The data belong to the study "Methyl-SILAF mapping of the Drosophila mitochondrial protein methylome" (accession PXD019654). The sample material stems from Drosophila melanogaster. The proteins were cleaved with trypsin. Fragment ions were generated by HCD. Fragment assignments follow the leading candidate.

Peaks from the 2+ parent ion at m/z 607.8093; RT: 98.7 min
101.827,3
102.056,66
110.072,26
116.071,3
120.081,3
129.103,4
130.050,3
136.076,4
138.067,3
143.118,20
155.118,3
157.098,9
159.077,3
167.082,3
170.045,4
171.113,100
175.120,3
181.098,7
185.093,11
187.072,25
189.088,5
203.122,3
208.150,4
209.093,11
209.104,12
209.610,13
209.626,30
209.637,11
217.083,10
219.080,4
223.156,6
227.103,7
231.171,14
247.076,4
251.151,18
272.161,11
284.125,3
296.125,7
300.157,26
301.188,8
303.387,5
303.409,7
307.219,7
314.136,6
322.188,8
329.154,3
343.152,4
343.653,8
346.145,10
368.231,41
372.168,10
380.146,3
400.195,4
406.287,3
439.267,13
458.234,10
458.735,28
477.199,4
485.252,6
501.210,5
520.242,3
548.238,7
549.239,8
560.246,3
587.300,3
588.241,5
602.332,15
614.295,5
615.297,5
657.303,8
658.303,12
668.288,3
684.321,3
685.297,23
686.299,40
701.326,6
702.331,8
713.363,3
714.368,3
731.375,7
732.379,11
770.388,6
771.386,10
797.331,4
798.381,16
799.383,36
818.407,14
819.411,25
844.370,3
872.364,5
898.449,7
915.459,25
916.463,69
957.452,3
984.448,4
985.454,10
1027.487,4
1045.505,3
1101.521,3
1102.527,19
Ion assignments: y2 at 231.171; y3 at 368.231; y4 at 439.267; y5 at 602.332; y6 at 731.375; y7 at 818.407; y8 at 915.459; y8^2 at 458.234; y10 at 1101.521; b2 at 171.113; b3 at 300.157; b9 at 984.448; y6-H2O at 713.363; a2 at 143.118; a3 at 272.161; int(GEP) at 284.125; int(EPS-H2O) at 296.125; int(EPS) at 314.136; int(AHL) at 322.188; int(YAH) at 372.168; int(SEY) at 380.146; int(PSEY) at 477.199; int(YAHL) at 485.252; int(EYAH) at 501.210; int(PSEYA) at 548.238; int(PSEYAH) at 685.297; E immonium at 102.056; H immonium at 110.072; Y immonium at 136.076
Peptide call: LGEPSEYAHLV
ID confidence: very strong
PTMs: none
Matched intensity: 42%
Bond coverage: 9 of 10
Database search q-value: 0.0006
Organism: Drosophila melanogaster
Residues whose order the peaks leave open: L10-V11